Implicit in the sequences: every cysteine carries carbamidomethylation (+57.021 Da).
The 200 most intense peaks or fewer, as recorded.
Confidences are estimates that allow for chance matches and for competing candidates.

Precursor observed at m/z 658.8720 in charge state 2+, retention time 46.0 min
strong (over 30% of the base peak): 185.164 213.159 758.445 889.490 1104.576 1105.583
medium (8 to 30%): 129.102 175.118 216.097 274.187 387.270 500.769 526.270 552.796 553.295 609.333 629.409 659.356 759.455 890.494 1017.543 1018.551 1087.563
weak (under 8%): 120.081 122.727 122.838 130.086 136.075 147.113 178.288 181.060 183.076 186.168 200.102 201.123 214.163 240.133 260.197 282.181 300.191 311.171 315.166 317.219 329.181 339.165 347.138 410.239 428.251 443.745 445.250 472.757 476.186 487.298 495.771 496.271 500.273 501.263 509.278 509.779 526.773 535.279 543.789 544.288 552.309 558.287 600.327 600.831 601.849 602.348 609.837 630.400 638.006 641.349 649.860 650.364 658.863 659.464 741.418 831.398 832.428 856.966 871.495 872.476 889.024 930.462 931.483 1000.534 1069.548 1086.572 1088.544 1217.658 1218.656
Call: VLSQMEK(gg)IVR - confident, 99%
Modifications: a diglycine remnant of ubiquitin on K7
Chemical formula: C56H101N17O17S
Monoisotopic mass: 1315.7282 Da
Bonds covered: 9 of 9
Organism: Mus musculus
Observed mass: 1315.729 Da
Stretches of unproven order: none
Peak assignments:
m/z 1104.576: y8
m/z 1105.583: y8 isotope
m/z 889.490: y6
m/z 185.164: a2
m/z 758.445: y5
m/z 213.159: b2
m/z 890.494: y6 isotope
m/z 1017.543: y7
m/z 629.409: y4
m/z 175.118: y1
m/z 552.796: y8++
m/z 216.097: int SQ
m/z 759.455: y5 isotope
m/z 553.295: y8++ isotope
m/z 1018.551: y7 isotope
m/z 274.187: y2
m/z 387.270: y3
m/z 500.769: y7-NH3++
m/z 1087.563: y8-NH3
m/z 609.333: y9++
m/z 500.273: y7-H2O++
m/z 609.837: y9++ isotope
m/z 544.288: y8-NH3++
m/z 650.364: parent-NH3++
m/z 1000.534: y7-NH3
m/z 300.191: b3
m/z 543.789: y8-H2O++
m/z 1217.658: y9
m/z 186.168: a2 isotope
m/z 930.462: b7
m/z 1218.656: y9 isotope
m/z 1086.572: y8-H2O
m/z 649.860: parent-H2O++
m/z 600.831: y9-NH3++
m/z 214.163: b2 isotope
m/z 329.181: int LSQ
m/z 201.123: int LS
m/z 741.418: y5-NH3
m/z 445.250: y6++
m/z 509.278: y7++
m/z 347.138: int SQM
m/z 600.327: y9-H2O++
m/z 871.495: y6-H2O
m/z 311.171: int LSQ-H2O
m/z 410.239: b4-H2O
m/z 428.251: b4
m/z 282.181: b3-H2O
m/z 872.476: y6-NH3
m/z 509.779: y7++ isotope

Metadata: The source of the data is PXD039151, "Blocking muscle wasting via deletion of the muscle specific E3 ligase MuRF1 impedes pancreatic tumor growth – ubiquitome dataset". The sample originates from Mus musculus. Tibialis anterior muscles pooled per group (3-6 mice), proteins extracted and trypsin digested, diGly (K-ε-GG) peptides enriched with the PTMScan Ubiquitin Remnant Motif kit, LC-MS/MS on Orbitrap Fusion Lumos. Sample conditions: material: tibialis anterior muscle (pooled); extract: diGly (K-ε-GG) ubiquitin remnant peptide enrichment. Peptides were generated by digestion with trypsin. Instrument: Orbitrap Fusion Lumos, HCD.